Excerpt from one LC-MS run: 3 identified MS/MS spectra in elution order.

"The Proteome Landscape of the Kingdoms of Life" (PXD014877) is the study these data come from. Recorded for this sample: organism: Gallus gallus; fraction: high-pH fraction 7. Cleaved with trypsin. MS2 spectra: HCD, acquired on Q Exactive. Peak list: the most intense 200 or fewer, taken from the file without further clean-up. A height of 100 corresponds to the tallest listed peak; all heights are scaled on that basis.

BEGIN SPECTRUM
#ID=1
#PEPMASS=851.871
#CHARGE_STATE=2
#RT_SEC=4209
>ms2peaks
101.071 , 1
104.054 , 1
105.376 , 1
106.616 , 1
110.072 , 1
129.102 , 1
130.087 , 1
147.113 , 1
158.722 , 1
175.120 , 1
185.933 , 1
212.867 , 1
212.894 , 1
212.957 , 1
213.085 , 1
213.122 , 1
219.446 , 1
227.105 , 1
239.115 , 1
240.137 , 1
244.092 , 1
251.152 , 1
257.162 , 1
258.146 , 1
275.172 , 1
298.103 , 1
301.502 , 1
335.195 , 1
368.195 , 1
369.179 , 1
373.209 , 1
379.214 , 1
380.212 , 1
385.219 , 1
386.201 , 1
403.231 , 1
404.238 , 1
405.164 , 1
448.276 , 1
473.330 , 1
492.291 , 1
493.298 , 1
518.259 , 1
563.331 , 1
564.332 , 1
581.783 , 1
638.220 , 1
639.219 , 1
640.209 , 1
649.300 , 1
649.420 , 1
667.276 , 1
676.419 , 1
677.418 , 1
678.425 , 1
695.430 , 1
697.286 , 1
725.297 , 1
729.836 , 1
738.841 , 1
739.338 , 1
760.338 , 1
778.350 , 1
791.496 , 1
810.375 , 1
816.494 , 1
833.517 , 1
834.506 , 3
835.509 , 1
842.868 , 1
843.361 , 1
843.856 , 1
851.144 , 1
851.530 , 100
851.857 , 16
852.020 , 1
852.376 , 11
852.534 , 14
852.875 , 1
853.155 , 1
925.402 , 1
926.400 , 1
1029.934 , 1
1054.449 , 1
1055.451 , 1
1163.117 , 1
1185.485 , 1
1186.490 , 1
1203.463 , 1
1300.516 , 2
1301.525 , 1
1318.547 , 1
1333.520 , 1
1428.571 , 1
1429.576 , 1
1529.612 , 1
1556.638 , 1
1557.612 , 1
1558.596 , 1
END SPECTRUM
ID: [Gln->pyro-Glu]-QDAQDRLDEMDQQK
Match confidence: confident
Mods: cyclisation to pyroglutamate on the N-terminus; Molecular formula: C67H107N21O29S
Labelled peaks: y1 = 147.113, y2 = 275.172, y3 = 403.231, y4 = 518.259, y5 = 649.300, y6 = 778.350, y9++ = 581.783, y12++ = 738.841, b3 = 298.103, b6 = 697.286, b7 = 810.375, b8 = 925.402, b9 = 1054.449, b10 = 1185.485, b11 = 1300.516, b12 = 1428.571, b13 = 1556.638, y1-H2O = 129.102, y1-NH3 = 130.087, y2-H2O = 257.162, y2-NH3 = 258.146, y3-H2O = 385.219, y3-NH3 = 386.201, y6-H2O = 760.338, y12-H2O++ = 729.836, precursor-H2O++ = 842.868, precursor-NH3++ = 843.361, QD internal = 244.092, Q immonium = 101.071, M immonium = 104.054, y3 isotope = 404.238, y12++ isotope = 739.338, precursor-NH3++ isotope = 843.856, b8 isotope = 926.400, b9 isotope = 1055.451, b10 isotope = 1186.490, b11 isotope = 1301.525, b12 isotope = 1429.576

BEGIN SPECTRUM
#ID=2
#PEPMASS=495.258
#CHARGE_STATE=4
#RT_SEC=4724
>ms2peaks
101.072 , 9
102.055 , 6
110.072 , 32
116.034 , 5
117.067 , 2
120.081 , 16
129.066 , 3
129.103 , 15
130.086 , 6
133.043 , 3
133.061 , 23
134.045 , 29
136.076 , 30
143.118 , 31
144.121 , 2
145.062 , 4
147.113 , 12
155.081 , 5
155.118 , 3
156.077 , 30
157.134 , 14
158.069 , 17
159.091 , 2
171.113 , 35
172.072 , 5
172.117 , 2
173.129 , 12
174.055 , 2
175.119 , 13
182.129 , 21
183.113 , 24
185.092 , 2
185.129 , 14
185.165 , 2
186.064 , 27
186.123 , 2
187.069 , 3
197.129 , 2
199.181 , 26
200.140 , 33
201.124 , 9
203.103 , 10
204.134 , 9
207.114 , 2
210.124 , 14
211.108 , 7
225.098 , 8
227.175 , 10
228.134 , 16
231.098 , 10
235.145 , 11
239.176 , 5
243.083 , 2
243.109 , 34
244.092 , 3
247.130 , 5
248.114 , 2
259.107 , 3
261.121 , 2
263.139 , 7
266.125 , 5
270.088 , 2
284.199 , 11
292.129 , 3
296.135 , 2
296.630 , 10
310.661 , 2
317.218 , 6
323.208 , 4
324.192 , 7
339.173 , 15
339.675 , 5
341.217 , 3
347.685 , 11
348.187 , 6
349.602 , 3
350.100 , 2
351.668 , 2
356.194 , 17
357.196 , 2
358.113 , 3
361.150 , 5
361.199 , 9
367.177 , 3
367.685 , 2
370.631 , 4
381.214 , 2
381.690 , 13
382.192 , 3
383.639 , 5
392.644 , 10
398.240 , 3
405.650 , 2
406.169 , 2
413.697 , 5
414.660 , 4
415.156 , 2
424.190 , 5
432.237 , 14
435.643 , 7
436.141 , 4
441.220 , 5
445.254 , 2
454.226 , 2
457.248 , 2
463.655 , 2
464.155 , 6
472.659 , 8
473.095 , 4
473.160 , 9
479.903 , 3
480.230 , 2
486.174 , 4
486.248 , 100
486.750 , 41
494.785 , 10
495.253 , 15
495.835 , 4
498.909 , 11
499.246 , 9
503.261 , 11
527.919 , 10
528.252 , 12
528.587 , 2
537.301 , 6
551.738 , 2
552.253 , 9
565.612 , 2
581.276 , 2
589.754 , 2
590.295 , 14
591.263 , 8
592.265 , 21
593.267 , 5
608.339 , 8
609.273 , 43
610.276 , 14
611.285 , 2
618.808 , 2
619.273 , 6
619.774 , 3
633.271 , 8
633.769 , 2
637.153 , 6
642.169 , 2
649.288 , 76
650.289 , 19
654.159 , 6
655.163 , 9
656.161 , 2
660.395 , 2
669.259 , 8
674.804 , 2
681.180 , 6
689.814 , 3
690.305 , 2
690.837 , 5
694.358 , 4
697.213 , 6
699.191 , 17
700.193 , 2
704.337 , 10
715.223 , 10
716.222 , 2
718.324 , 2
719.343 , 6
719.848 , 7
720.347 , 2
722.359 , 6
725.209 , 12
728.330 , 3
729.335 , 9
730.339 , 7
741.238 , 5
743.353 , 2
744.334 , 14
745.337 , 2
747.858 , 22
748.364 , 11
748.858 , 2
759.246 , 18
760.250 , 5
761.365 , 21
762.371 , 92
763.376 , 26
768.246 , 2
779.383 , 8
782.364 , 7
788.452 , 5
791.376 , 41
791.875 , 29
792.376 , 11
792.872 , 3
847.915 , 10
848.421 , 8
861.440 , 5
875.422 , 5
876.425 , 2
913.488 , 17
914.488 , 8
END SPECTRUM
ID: VALLSGGGSGHEPAHAGYIGK
Match confidence: confident
Mods: none; Molecular formula: C87H136N26O27; Source protein: Triokinase/FMN cyclase (TKFC, A0A8V0ZBY4)
Labelled peaks: y1 = 147.113, y2 = 204.134, y3 = 317.218, y5 = 537.301, y6 = 608.339, y9 = 913.488, y9++ = 457.248, y11++ = 590.295, y12++ = 618.808, y14++ = 690.837, y15++ = 719.343, y15+++ = 479.903, y16++ = 747.858, y16+++ = 498.909, y17++ = 791.376, y17+++ = 527.919, y18++ = 847.915, y18+++ = 565.612, b2 = 171.113, b3 = 284.199, y1-H2O = 129.103, y1-NH3 = 130.086, y2-H2O = 186.123, y17-H2O++ = 782.364, a2 = 143.118, GGG internal = 172.072, HAG internal = 266.125, AGY internal = 292.129, E immonium = 102.055, H immonium = 110.072, Y immonium = 136.076, a2 isotope = 144.121, b2 isotope = 172.117, y16+++ isotope = 499.246, y17+++ isotope = 528.252, y17+++ 2nd isotope = 528.587, y15++ isotope = 719.848, y15++ 2nd isotope = 720.347, y16++ isotope = 748.364, y17++ isotope = 791.875, y17++ 2nd isotope = 792.376, y17++ 3rd isotope = 792.872, y18++ isotope = 848.421, y9 isotope = 914.488

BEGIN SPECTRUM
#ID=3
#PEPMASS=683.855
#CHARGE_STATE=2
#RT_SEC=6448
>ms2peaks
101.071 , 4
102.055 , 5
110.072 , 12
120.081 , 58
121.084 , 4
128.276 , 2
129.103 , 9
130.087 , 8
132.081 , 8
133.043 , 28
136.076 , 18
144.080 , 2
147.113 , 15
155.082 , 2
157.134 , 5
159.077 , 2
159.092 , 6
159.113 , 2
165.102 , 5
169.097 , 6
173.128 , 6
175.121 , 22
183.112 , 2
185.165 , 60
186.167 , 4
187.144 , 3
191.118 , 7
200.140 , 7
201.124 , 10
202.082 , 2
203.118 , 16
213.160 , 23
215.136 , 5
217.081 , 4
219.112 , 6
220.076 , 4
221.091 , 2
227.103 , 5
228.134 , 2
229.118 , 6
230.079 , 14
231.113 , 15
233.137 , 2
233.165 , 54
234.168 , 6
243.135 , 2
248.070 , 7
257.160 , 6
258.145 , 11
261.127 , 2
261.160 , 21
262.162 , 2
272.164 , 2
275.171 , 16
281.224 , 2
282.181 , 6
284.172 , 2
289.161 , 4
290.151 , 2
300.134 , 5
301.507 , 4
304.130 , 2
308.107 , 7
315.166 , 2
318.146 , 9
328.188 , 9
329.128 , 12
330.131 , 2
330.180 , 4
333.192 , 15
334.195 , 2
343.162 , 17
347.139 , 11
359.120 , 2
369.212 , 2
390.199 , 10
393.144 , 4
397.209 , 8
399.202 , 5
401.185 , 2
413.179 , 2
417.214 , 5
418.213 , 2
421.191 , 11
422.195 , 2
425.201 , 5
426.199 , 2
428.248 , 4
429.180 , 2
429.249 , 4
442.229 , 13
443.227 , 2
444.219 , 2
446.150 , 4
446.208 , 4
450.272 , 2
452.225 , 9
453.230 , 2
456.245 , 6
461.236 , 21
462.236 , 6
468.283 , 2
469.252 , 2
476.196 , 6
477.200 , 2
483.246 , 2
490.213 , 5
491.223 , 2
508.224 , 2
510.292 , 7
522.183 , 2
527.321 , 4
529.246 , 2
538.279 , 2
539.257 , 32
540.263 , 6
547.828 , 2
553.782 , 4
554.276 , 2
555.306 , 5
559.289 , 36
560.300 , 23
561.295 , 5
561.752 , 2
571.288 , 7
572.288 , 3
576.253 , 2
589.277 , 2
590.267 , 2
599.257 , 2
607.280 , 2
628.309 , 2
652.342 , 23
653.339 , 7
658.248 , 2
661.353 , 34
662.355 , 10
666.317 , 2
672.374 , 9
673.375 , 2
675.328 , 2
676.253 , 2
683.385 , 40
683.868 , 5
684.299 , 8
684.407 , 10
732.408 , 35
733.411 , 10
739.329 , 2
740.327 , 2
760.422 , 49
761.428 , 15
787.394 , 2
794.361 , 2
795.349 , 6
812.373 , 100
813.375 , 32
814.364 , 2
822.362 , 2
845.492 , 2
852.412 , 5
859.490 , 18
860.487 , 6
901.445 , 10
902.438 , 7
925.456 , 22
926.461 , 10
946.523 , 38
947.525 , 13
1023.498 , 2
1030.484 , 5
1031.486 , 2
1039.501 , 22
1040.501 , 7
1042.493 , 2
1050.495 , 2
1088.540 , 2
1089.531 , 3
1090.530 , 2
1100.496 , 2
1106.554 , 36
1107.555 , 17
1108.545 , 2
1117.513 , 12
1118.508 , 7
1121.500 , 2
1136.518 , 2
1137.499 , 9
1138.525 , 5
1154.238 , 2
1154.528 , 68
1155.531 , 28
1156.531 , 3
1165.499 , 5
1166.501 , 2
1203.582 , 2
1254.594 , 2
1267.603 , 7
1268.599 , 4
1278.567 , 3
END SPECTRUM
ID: LFC[Carbamidomethyl]SVVTVADQK
Match confidence: confident
Mods: carbamidomethylation on C3; Molecular formula: C60H99N15O19S; Source protein: Dihydrouridine synthase 2 (DUS2, A0A8V1A9P1)
Labelled peaks: y1 = 147.113, y2 = 275.171, y3 = 390.199, y4 = 461.236, y5 = 560.300, y6 = 661.353, y7 = 760.422, y8 = 859.490, y9 = 946.523, y10 = 1106.554, y10++ = 553.782, b2 = 261.160, b3 = 421.191, b4 = 508.224, y1-H2O = 129.103, y1-NH3 = 130.087, y2-H2O = 257.160, y2-NH3 = 258.145, y4-H2O = 443.227, y10-H2O = 1088.540, y10-NH3 = 1089.531, b4-H2O = 490.213, b5-H2O = 589.277, b11-NH3 = 1203.582, a2 = 233.165, C[Carbamidomethyl]SV-H2O internal = 329.128, C[Carbamidomethyl]SV internal = 347.139, C[Carbamidomethyl]SVV internal = 446.208, Q immonium = 101.071, F immonium = 120.081, C(cam) immonium = 133.043, F immonium isotope = 121.084, a2 isotope = 234.168, b2 isotope = 262.162, C[Carbamidomethyl]SV-H2O internal isotope = 330.131, b3 isotope = 422.195, y4 isotope = 462.236, y6 isotope = 662.355, y7 isotope = 761.428, y8 isotope = 860.487, y9 isotope = 947.525, y10-NH3 isotope = 1090.530, y10 isotope = 1107.555
Probably co-isolated: VLDNIC[Carbamidomethyl]LSYNR, 2+, precursor 683.84. Ions: y1 = 175.121, b2 = 213.160, y2 = 289.161, b3 = 328.188, b4 = 442.229, y3 = 452.225, y4 = 539.257, y5 = 652.342, y6 = 812.373, y7 = 925.456, y8 = 1039.501, y9 = 1154.528